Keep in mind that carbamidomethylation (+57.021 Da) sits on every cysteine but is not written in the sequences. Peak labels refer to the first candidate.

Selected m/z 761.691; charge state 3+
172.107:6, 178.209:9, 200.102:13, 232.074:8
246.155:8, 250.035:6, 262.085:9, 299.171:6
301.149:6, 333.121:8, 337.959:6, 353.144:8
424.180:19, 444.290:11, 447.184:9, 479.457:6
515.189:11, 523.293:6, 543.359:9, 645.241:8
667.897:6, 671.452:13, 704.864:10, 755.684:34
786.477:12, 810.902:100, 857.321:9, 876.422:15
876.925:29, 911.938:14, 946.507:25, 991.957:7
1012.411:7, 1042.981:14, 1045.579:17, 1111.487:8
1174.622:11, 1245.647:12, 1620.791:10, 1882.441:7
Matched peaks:
246.155,y2
444.290,y4
543.359,y5
671.452,y6
786.477,y7
946.507,y8
1045.579,y9
523.293,y9 2+
1174.622,y10
1245.647,y11
704.864,y12 2+
1620.791,y14
810.902,y14 2+
876.422,y15 2+
911.938,y16 2+
991.957,y17 2+
200.102,b2
301.149,b3
515.189,b5-NH3
645.241,b6-H2O
857.321,b8-H2O
172.107,a2
755.684,prec-H2O 3+
232.074,internal CA
262.085,internal TC
333.121,internal ATC
447.184,internal PDYA
876.925,y15 2+ isotope
Best hit: QATCAMPDYAEVCDKVVVAR (99%)
PTMs: only the fixed ones
Chemical formula: C95H155N27O32S3
Monoisotopic mass: 2282.0494 Da
Matched intensity: 81%
Backbone bonds with an ion: 15 of 19
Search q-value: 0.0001
Precursor neutral mass: 2282.051 Da
Stretches of unproven order: Q1-A2, P7-D8, A19-R20

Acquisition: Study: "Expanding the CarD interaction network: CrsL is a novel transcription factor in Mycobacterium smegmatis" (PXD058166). The sample is from Mycolicibacterium smegmatis. Sample details: material: cells; genotype: ApeB-FLAG; treatment: anhydrotetracycline induction; dose: 10 ng/mL anhydrotetracycline; time: stationary phase (24 h); medium: Middlebrook 7H9 with 0.2% glycerol and 0.05% Tween 80; extract: anti-FLAG immunoprecipitation eluate. Enzymatic digestion was performed using trypsin. Tandem mass spectra were obtained on Orbitrap Fusion Lumos by means of HCD fragmentation.